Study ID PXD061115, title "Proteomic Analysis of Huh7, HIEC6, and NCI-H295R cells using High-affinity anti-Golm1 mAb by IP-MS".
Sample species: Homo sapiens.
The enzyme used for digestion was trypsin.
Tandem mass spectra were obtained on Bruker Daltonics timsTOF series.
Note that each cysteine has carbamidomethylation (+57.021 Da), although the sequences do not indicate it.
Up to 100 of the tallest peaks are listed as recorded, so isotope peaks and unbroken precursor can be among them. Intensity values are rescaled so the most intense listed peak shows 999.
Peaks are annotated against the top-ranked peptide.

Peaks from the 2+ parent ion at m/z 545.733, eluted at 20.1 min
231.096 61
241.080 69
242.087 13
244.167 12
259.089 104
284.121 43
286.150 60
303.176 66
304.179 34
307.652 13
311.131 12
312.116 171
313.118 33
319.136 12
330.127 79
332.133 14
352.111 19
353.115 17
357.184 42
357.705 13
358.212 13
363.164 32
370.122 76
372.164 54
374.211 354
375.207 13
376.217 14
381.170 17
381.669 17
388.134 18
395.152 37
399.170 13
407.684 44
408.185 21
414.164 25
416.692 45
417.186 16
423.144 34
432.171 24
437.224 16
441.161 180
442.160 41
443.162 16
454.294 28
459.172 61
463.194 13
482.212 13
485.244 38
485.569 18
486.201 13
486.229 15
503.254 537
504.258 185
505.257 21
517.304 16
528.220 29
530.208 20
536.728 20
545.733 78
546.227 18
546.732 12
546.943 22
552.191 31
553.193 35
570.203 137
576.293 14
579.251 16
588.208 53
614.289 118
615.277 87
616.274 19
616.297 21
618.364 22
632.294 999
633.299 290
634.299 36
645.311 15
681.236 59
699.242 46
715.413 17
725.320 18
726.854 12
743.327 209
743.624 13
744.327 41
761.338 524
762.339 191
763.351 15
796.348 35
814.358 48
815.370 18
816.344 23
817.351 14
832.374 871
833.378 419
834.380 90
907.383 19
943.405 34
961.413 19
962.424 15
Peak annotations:
  632.294 y5
  832.374 y7
  503.254 y4
  761.338 y6
  833.378 y7 M+1
  374.211 y3
  633.299 y5 M+1
  743.327 y6-H2O
  762.339 y6 M+1
  504.258 y4 M+1
  441.161 b4-H2O
  312.116 b3-H2O
  570.203 b5-H2O
  614.289 y5-H2O
  259.089 b2
  834.380 y7 M+2
  615.277 y5-NH3
  330.127 b3
  545.733 prec^2
  370.122 int EEE-H2O
  241.080 b2-H2O
  303.176 y2
  231.096 a2
  459.172 b4
  286.150 y2-NH3
  372.164 y6-H2O^2
  588.208 b5
  814.358 y7-H2O
  699.242 b6-H2O
  416.692 y7^2
  407.684 y7-H2O^2
  357.184 y3-NH3
  744.327 y6-H2O M+1
  442.160 b4-H2O M+1
  485.244 y4-H2O
  634.299 y5 M+2
  943.405 y8-H2O
  313.118 b3-H2O M+1
  408.185 y7-H2O^2 M+1
  505.257 y4 M+2
  536.728 prec-H2O^2
  961.413 y8
  388.134 int EEE
  381.170 y6^2
  381.669 y6^2 M+1
  443.162 b4-H2O M+2
  962.424 y8 M+1
  486.229 y4-NH3
  307.652 y5-H2O^2
Likeliest peptide: EEAEEEAQR
Estimated confidence: very high
PTMs: none | Elemental formula: C42H67N13O21 | Calculated mass: 1089.4574 Da | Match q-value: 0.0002 | From protein: Myosin-9 (MYH9, P35579) | Position in protein: 1880-1888 | Species: Homo sapiens | Precursor neutral mass: 1089.451 Da